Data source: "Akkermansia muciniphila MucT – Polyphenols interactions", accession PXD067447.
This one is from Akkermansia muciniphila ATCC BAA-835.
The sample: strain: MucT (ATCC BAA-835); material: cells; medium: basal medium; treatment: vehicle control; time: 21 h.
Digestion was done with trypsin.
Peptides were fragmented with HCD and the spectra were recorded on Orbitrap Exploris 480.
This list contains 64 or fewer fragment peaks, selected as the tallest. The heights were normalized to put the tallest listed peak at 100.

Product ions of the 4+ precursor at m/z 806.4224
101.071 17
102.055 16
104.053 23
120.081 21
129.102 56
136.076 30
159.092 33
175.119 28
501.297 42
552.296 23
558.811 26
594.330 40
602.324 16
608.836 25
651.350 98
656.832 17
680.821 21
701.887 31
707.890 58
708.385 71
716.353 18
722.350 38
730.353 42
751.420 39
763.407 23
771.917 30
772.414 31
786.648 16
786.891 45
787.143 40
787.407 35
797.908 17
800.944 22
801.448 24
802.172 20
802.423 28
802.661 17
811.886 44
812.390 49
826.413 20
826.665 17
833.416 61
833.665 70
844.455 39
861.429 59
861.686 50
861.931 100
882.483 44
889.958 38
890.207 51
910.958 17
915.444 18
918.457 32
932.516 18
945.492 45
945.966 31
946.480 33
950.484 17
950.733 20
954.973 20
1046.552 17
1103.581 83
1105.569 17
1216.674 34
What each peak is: 102.06 -> immonium E, 104.05 -> immonium M, 120.08 -> immonium F, 136.08 -> immonium Y, 175.12 -> y(1), 552.30 -> y(11)++, 602.32 -> y(5), 608.84 -> y(12)++, 680.82 -> b(11)++, 701.89 -> y(14)++, 730.35 -> b(12)++, 751.42 -> y(15)++, 787.41 -> b(6)-H2O, 800.94 -> y(16)++, 801.45 -> y(16)++ isotope, 802.17 -> precursor-NH3++++, 802.42 -> precursor-NH3++++ isotope, 811.89 -> b(13)++, 812.39 -> b(13)++ isotope, 844.46 -> y(8), 861.43 -> b(14)++, 861.93 -> b(14)++ isotope, 882.48 -> y(17)++, 910.96 -> b(15)++, 945.49 -> y(9), 945.97 -> b(16)-NH3++, 1046.55 -> y(10), 1103.58 -> y(11), 1216.67 -> y(12)
Peptide call: MREYKPYTSGFVYVVSVLGTTGGKANLER (90%)
Mods: none
Elemental formula: C145H228N38O43S
Theoretical neutral mass: 3221.6543 Da
Precursor error: +1.9 ppm
Share of listed intensity explained: 45%
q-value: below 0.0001
Protein's organism: Akkermansia muciniphila
Observed mass: 3221.660 Da
Order not shown by the fragments: M1-F11, S16-V17, G22-K24, A25-E28